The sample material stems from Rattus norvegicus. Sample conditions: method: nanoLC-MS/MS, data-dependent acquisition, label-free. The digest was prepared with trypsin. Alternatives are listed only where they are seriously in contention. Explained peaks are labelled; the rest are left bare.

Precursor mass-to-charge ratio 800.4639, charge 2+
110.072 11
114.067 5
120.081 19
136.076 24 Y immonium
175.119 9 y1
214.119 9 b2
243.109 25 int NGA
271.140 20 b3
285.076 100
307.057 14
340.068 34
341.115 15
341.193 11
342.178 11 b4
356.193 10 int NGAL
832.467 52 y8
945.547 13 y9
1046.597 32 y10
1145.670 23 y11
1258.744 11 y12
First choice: VNGALVTLPVYLAGGR
Confidence: high, 99%
Modified residues: none; Chemical formula: C73H122N20O20; Calculated mass: 1598.9144 Da; Precursor mass error: -0.7 ppm; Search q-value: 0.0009; Precursor neutral mass: 1598.913 Da